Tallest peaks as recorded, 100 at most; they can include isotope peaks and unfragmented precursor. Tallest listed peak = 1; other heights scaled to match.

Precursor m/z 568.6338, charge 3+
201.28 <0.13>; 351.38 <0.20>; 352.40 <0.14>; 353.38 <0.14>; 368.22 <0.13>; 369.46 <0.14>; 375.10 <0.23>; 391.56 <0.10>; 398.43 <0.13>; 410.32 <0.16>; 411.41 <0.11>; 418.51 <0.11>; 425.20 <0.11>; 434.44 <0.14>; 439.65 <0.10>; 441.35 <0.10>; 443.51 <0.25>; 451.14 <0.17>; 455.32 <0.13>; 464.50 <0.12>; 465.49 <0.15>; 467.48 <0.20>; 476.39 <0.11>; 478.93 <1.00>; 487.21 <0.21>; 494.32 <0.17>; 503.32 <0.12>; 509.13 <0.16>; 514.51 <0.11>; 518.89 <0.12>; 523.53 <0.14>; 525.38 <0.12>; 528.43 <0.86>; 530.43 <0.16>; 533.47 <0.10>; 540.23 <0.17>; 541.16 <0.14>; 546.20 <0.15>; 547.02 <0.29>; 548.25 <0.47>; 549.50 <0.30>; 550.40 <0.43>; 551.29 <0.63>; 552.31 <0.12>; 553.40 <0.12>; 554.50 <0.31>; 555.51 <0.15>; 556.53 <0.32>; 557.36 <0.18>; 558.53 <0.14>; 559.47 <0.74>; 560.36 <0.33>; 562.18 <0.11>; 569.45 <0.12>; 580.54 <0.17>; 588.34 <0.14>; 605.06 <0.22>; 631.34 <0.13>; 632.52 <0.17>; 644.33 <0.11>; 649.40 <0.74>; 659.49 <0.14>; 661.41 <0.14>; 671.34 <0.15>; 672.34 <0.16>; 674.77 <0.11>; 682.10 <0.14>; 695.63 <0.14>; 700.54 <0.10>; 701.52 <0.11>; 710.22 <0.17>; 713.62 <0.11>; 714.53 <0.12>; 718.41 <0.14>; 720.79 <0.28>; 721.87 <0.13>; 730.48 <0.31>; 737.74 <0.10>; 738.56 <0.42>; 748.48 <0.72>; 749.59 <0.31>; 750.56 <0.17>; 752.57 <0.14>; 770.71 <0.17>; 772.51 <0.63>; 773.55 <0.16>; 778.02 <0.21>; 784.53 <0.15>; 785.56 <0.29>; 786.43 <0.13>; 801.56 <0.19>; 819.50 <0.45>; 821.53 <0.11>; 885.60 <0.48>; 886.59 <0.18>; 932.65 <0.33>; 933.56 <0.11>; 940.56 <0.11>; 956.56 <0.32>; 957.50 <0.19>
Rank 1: MDLDIALLAVTNTEGK
ID confidence: secure
Mods: none | Formula: C73H126N18O26S | Calculated monoisotopic mass: 1702.8811 Da | Precursor error: -0.9 ppm | Backbone bonds with an ion: 7 of 15 | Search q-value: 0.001 | Order taken from the database: M1-I5, N12-K16
Ion assignments: 478.93: b9++; 528.43: b10++; 649.40: y6; 748.48: y7; 772.51: b7; 885.60: b8; 548.25: y5; 819.50: y8; 932.65: y9; 956.56: b9; 749.59: y7 iso1; 443.51: b8++; 957.50: b9 iso1; 886.59: b8 iso1; 410.32: y8++; 773.55: b7 iso1; 434.44: y4 or b8-H2O++; 588.34: b5; 523.53: y10++; 933.56: y9 iso1

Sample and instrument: Species listed for the study: Bathymodiolus thermophilus and Bathymodiolus azoricus. Sample details: material: gill tissue. The protein sample was treated with trypsin for digestion. Low-resolution MS/MS; allow 0.5 m/z on fragment masses.